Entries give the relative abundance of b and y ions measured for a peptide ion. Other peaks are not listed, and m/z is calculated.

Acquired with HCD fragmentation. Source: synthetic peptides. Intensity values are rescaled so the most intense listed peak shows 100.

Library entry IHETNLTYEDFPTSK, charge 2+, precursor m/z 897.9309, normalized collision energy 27
147.113[8] y_1
234.145[6] y_2
251.150[100] b_2
335.193[5] y_3
380.193[65] b_3
432.245[58] y_4
481.241[13] b_4
579.314[54] y_5
595.283[17] b_5
694.341[12] y_6
708.367[34] b_6
809.415[9] b_7
823.383[16] y_7
841.389[84] y_14²⁺
972.479[7] b_8
986.447[22] y_8
1087.494[45] y_9
1101.521[7] b_9
1200.578[18] y_10
1216.548[27] b_10
1314.621[19] y_11
1363.616[30] b_11
1415.669[55] y_12
1544.712[86] y_13

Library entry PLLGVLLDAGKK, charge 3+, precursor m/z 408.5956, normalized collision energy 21
147.113[4] y_1
202.137[9] y_4²⁺
211.144[20] b_2
259.650[12] y_5²⁺
275.208[1] y_2
316.192[31] y_6²⁺
324.228[8] b_3
332.229[12] y_3
372.734[13] y_7²⁺
381.250[14] b_4
403.266[34] y_4
422.269[3] y_8²⁺
450.779[13] y_9²⁺
480.318[74] b_5
507.321[67] y_10²⁺
518.293[100] y_5
563.863[24] y_11²⁺
593.402[76] b_6
631.377[45] y_6
706.486[2] b_7
744.461[10] y_7
821.513[5] b_8
900.551[4] y_9

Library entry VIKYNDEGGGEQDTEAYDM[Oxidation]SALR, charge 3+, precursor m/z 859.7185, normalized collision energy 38
175.119[100] y_1
213.160[30] b_2
288.203[39] y_2
341.255[13] b_3
359.240[42] y_3
436.203[9] y_7²⁺
446.272[69] y_4
504.318[36] b_4
593.308[65] y_5
618.361[17] b_5
708.334[93] y_6
733.388[14] b_6
862.430[10] b_7
871.398[82] y_7
919.452[7] b_8
942.435[81] y_8
976.473[7] b_9
1033.495[8] b_10
1071.478[25] y_9
1162.537[17] b_11
1172.525[13] y_10
1287.552[7] y_11

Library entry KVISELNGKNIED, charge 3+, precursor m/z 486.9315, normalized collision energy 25
134.045[100] y_1
228.171[4] b_2
263.087[8] y_2
341.255[16] b_3
421.243[9] b_8²⁺
542.311[23] b_10²⁺
557.329[60] b_5
598.854[38] b_11²⁺
663.375[35] b_12²⁺
670.413[25] b_6
675.331[21] y_6
784.456[7] b_7
789.374[21] y_7
841.478[15] b_8

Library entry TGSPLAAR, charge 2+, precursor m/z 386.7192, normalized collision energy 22
159.076[30] b_2
175.119[42] y_1
246.108[21] b_3
264.169[100] y_5²⁺
307.685[41] y_6²⁺
317.193[16] y_3
430.277[15] y_4
527.330[75] y_5
614.362[16] y_6
671.383[10] y_7

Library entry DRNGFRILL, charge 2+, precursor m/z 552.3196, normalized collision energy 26
132.102[3] y_1
245.186[4] y_2
272.135[3] b_2
373.688[6] b_6²⁺
386.178[2] b_3
430.230[2] b_7²⁺
486.772[11] b_8²⁺
494.806[100] y_8²⁺
718.461[3] y_6
832.504[7] y_7

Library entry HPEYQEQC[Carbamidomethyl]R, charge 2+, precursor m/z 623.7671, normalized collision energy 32
175.119[10] y_1
235.119[71] b_2
335.150[5] y_2
463.208[16] y_3
555.238[91] y_8²⁺
592.251[15] y_4
720.309[19] y_5
883.373[83] y_6
1012.415[69] y_7
1109.468[100] y_8

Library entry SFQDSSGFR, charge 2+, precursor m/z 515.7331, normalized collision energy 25
175.119[5] y_1
235.108[49] b_2
277.140[2] y_5²⁺
322.187[7] y_2
334.654[1] y_6²⁺
363.166[10] b_3
379.209[14] y_3
398.683[48] y_7²⁺
466.241[14] y_4
472.217[14] y_8²⁺
478.193[5] b_4
553.273[29] y_5
565.225[2] b_5
652.257[1] b_6
668.300[78] y_6
709.279[1] b_7
796.358[100] y_7
856.347[1] b_8
943.427[1] y_8

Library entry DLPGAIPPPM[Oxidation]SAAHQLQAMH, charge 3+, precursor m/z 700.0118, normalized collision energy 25
156.077[2] y_1
229.118[1] b_2
287.117[1] y_2
326.171[1] b_3
358.154[1] y_3
383.193[1] b_4
454.230[7] b_5
567.314[5] b_6
599.297[1] y_5
669.308[2] y_12²⁺
717.834[6] y_13²⁺
766.361[100] y_14²⁺
822.903[9] y_15²⁺
858.421[2] y_16²⁺
864.414[1] y_7
886.932[2] y_17²⁺
935.452[4] y_8
935.459[4] y_18²⁺
1337.609[1] y_12

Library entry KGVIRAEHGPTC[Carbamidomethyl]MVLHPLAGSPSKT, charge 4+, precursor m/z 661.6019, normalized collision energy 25
120.066[17] y_1
248.160[13] y_2
429.240[61] y_9²⁺
446.262[16] b_8²⁺
474.772[14] b_9²⁺
576.299[21] y_6
584.964[18] y_17³⁺
596.312[52] b_16³⁺
647.336[20] y_7
666.357[15] b_18³⁺
690.036[29] b_19³⁺
738.054[38] b_21³⁺
768.892[28] b_14²⁺
799.416[100] b_23³⁺
825.434[53] b_15²⁺
839.102[48] y_24³⁺
848.431[12] y_16²⁺
857.473[48] y_9
893.964[63] b_16²⁺
1106.578[12] b_21²⁺

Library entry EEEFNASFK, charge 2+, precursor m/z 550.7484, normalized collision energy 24
147.113[17] y_1
259.092[19] b_2
283.650[1] y_5²⁺
294.181[27] y_2
357.184[6] y_6²⁺
381.213[56] y_3
388.135[6] b_3
421.706[6] y_7²⁺
452.250[58] y_4
566.293[100] y_5
713.362[90] y_6
842.404[76] y_7
971.447[4] y_8

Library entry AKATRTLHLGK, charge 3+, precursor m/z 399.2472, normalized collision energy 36
147.113[37] y_1
200.139[10] b_2
204.134[100] y_2
317.218[44] y_3
440.262[13] b_8²⁺
454.277[13] y_4
463.283[3] y_8²⁺
498.801[42] y_9²⁺
562.849[3] y_10²⁺
668.409[2] y_6
742.457[7] b_7
996.595[3] y_9

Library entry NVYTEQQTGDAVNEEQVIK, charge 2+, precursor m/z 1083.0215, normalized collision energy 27
147.113[15] y_1
214.119[54] b_2
260.197[23] y_2
359.265[9] y_3
377.182[38] b_3
478.230[22] b_4
487.324[17] y_4
607.272[16] b_5
616.366[17] y_5
735.331[15] b_6
745.409[8] y_6
779.889[8] y_14²⁺
859.452[62] y_7
863.389[18] b_7
894.934[6] y_16²⁺
958.520[27] y_8
964.437[15] b_8
976.466[24] y_17²⁺
1029.557[37] y_9
1144.584[13] y_10
1201.606[82] y_11
1302.654[100] y_12
1430.712[42] y_13
1558.771[35] y_14
1678.719[5] b_15
1687.813[26] y_15
1788.861[27] y_16